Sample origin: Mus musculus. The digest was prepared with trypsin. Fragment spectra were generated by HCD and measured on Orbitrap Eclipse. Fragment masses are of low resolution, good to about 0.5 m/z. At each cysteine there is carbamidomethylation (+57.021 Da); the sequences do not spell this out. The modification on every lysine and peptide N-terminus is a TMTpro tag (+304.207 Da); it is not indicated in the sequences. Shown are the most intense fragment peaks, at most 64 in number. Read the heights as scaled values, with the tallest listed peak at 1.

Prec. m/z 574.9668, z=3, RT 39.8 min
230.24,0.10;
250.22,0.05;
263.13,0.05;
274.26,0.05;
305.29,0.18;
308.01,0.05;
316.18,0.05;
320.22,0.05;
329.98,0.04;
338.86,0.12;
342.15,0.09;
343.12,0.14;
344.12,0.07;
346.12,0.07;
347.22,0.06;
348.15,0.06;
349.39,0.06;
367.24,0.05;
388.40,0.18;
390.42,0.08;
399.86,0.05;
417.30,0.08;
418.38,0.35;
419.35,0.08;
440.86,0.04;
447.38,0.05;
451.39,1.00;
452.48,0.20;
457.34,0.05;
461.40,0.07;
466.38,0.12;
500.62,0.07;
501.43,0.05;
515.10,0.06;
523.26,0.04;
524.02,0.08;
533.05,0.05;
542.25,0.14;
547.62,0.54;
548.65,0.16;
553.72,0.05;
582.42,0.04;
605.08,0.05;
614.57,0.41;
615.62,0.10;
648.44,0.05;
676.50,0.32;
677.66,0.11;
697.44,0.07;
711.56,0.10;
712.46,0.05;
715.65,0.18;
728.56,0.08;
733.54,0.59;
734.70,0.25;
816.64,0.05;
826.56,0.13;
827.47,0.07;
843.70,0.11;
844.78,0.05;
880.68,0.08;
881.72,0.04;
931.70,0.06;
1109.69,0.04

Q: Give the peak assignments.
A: 451.39: y1 +K; 614.57: y2 +Y; 728.56: y3 +N; 843.70: y4 +D; 418.38: b1 +L; 547.62: b2 +E; 676.50: b3 +E; 338.86: b3^2; 733.54: b4 +G; 880.68: b5 +M[+15.9949]; 440.86: b5^2; 1109.69: b7 +DN; 711.56: y3-NH3; 826.56: y4-NH3; 390.42: a1; 648.44: a3; 419.35: b1 13C; 452.48: y1 13C; 548.65: b2 13C; 615.62: y2 13C; 677.66: b3 13C; 712.46: y3-NH3 13C; 734.70: b4 13C; 827.47: y4-NH3 13C; 844.78: y4 13C; 881.72: b5 13C

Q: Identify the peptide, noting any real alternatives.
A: LEEGM[+15.9949]DNYK
Chance of being right: 0.99

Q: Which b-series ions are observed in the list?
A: b1, b2, b3, b4, b5 and b7.